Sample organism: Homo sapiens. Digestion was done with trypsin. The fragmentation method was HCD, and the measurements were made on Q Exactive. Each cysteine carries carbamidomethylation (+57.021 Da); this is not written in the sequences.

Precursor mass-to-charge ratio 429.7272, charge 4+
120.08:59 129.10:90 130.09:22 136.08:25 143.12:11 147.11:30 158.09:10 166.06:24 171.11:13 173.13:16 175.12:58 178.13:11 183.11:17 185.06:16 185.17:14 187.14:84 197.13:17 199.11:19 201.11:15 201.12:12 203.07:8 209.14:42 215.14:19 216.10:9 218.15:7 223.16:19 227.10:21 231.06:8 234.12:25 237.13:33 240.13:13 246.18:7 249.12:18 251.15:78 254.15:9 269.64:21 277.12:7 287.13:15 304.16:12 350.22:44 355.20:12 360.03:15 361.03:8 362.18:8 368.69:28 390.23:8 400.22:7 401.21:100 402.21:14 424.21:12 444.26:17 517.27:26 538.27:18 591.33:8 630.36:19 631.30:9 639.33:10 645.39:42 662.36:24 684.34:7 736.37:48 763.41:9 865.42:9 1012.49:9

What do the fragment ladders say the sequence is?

The precursor sits at m/z 429.7272 with charge 4+, so the neutral mass is 1714.880 Da.

The y ladder begins at 19.018 (water plus a proton) and is read from the C-terminus:
y1 175.12: +156.10 = R
y2 304.16: +129.04 = E
y3 401.21: +97.05 = P
y4 538.27: +137.06 = H
y5 639.33: +101.06 = T
y6 736.37: +97.04 = P
y7 865.42: +129.05 = E
y8 1012.49: +147.07 = F
From the final y ion to the full peptide (MH+): 703.40 = an unread stretch

Reading from the N-terminal end, the b series starts at a proton (1.007):
b2 251.15: +250.14 = a gap that could be H + L/I
b3 350.22: +99.07 = V

Across the two ladders, b 350.22 to the complement of y 1012.49: 354.18 = an unread stretch

What the steps support is <250.14>V<354.18>FEPTHPER; they leave the rest open.

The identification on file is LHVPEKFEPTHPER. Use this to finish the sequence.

The gap of 250.14 is LH, calculated 250.143.
The gap of 354.18 is PEK, calculated 354.190.
The peptide's calculated mass is 1714.879 Da.

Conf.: firm, 99%
Fragment ions:
| m/z | ion |
|---|---|
| 401.21 | y3 |
| 251.15 | b2 |
| 120.08 | Imm-F |
| 175.12 | y1 |
| 736.37 | y6 |
| 350.22 | b3 |
| 368.69 | y6^2+ |
| 269.64 | y4^2+ |
| 223.16 | a2 |
| 538.27 | y4 |
| 287.13 | y2-NH3 |
| 355.20 | int(PEK) |
| 304.16 | y2 |
| 424.21 | y7-H2O^2+ |
| 639.33 | y5 |
| 158.09 | y1-NH3 |
| 1012.49 | y8 |
| 865.42 | y7 |